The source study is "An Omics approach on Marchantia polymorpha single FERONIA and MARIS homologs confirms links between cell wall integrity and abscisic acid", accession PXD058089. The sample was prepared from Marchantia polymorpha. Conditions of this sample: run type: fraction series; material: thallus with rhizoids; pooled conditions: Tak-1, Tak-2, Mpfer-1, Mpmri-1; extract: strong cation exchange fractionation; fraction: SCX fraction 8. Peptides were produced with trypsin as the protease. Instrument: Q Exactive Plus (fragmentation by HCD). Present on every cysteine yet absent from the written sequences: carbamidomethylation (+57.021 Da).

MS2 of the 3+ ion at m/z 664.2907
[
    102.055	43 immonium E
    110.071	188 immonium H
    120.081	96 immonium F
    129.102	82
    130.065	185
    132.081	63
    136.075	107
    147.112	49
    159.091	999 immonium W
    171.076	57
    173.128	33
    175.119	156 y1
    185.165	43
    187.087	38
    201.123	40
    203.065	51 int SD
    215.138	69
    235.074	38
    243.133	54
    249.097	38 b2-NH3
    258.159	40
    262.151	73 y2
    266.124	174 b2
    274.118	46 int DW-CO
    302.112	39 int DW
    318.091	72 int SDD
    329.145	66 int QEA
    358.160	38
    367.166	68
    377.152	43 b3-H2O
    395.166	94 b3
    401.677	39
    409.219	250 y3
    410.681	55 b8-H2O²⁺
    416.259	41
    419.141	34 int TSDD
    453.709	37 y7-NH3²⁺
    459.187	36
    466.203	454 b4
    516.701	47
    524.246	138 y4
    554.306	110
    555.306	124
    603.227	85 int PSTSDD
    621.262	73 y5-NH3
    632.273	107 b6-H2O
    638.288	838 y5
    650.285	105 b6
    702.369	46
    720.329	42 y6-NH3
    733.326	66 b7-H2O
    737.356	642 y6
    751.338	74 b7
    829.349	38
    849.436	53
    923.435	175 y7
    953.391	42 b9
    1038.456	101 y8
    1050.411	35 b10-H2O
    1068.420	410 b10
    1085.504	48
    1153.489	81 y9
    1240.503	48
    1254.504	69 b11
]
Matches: {"HQEAPSTSDDWVNDFSR": "firm"}
Mods: none; Organism: Marchantia polymorpha; Precursor neutral mass: 1989.850 Da; Residues whose order the peaks leave open: H1-Q2, P5-S6